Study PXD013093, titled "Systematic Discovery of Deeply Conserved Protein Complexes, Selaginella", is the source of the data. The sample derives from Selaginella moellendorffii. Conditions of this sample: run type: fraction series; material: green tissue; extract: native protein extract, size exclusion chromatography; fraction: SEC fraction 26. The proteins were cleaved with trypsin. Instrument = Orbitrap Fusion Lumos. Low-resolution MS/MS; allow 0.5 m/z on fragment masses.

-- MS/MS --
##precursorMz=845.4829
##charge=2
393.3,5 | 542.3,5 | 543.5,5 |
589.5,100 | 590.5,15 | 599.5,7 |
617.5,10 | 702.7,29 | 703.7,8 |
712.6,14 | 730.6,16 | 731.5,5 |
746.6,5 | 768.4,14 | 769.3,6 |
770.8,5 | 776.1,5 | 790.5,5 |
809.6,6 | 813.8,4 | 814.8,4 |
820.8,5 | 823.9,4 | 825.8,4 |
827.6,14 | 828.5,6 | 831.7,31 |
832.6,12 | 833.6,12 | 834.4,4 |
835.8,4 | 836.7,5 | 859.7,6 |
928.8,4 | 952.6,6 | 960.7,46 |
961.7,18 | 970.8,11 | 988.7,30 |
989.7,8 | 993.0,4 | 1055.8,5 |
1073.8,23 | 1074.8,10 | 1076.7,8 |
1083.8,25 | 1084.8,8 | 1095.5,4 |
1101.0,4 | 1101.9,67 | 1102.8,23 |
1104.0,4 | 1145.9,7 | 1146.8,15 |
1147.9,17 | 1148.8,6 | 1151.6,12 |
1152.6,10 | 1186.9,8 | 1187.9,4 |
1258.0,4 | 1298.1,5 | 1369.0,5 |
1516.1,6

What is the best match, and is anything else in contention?
ATLFALLEEIPVAFR [very strong, 99%]

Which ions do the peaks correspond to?
y3 at 393.3, y5 at 589.5, y5+i at 590.5, b6-H2O at 599.5, b6 at 617.5, y6 at 702.7, y6+i at 703.7, b7-H2O at 712.6, b7 at 730.6, b7+i at 731.5, y7 at 831.7, y7+i at 832.6, precursor-H2O^2 at 836.7, b8 at 859.7, y8 at 960.7, y8+i at 961.7, b9-H2O at 970.8, b9 at 988.7, b9+i at 989.7, y9-H2O at 1055.8, y9 at 1073.8, y9+i at 1074.8, b10-H2O at 1083.8, b10-H2O+i at 1084.8, b10 at 1101.9, b10+i at 1102.8, y10 at 1186.9, y10+i at 1187.9, y11 at 1258.0, b12 at 1298.1, b13 at 1369.0, b14 at 1516.1

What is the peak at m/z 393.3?
m/z 393.3 represents y3, namely the last 3 residues (AFR), charge 1+.

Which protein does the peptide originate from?
D-ribulose kinase (SELMODRAFT_146969, D8RHP1), residues 88 to 102.